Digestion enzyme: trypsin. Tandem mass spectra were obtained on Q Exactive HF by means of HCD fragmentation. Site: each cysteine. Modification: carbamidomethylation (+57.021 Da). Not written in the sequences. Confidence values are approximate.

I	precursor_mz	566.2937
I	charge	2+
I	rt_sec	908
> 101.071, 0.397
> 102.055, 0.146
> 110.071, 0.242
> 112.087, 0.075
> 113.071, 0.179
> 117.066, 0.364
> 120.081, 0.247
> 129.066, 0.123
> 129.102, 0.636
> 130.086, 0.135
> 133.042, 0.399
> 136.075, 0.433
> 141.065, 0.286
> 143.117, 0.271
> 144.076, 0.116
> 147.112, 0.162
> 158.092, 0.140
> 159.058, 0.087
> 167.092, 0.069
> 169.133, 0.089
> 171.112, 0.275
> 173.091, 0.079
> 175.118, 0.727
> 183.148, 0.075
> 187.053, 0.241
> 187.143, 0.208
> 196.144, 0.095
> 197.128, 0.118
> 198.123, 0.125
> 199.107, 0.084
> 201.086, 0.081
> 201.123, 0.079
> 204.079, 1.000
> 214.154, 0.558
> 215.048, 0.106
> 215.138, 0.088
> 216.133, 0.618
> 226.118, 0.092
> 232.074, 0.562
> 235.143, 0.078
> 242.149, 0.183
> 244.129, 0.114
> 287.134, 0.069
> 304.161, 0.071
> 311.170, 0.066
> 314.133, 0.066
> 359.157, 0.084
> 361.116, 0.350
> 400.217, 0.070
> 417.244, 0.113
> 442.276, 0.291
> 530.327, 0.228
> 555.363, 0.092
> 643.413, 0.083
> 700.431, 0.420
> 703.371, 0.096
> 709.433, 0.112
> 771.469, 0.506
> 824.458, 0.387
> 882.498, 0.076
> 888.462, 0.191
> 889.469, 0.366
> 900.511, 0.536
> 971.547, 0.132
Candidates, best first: {"CAEAGIIIER": "confident, 99%"}
Modifications: only the fixed ones
Chemical formula: C47H82N14O16S
Calculated monoisotopic mass: 1130.5754 Da
Measured neutral mass: 1130.573 Da
Order not fixed by the main ion series: none
Assignments: [(102.055, "imm. E"), (112.087, "imm. R-NH3"), (133.042, "a1"), (158.092, "y1-NH3"), (175.118, "y1"), (204.079, "a2"), (232.074, "b2"), (242.149, "internal AGI"), (287.134, "y2-NH3"), (304.161, "y2"), (361.116, "b3"), (400.217, "y3-NH3"), (417.244, "y3"), (530.327, "y4"), (643.413, "y5"), (700.431, "y6"), (771.469, "y7"), (882.498, "y8-H2O"), (900.511, "y8"), (971.547, "y9")]